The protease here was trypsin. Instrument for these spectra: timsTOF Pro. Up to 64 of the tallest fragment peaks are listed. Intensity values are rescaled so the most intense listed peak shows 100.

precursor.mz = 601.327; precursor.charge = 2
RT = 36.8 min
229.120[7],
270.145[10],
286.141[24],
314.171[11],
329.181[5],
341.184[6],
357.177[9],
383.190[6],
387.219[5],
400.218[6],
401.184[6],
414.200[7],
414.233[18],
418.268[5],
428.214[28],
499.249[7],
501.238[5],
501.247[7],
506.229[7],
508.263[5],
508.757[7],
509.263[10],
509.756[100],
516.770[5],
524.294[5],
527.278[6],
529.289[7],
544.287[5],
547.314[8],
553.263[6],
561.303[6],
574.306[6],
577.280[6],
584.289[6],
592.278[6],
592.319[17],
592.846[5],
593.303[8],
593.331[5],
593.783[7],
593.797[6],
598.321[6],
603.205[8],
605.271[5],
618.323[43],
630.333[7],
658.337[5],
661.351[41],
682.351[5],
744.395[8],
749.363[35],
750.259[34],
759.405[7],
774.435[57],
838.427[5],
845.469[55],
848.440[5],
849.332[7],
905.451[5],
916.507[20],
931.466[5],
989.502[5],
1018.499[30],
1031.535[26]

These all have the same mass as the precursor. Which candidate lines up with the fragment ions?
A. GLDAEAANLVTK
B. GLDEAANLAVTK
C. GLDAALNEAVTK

It's C: GLDAALNEAVTK. Looking at matched b and y ions, we get 5 for A, 4 for B and 10 for C.

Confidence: 99%
Peaks accounted for: 418.268 [y4], 547.314 [y5], 661.351 [y6], 774.435 [y7], 845.469 [y8], 916.507 [y9], 1031.535 [y10], 286.141 [b3], 357.177 [b4], 428.214 [b5], 529.289 [y5-18], 414.233 [y8-18^2], 329.181 [a4], 400.218 [a5], 592.319 [prec-18^2], 414.200 [internal NEAV]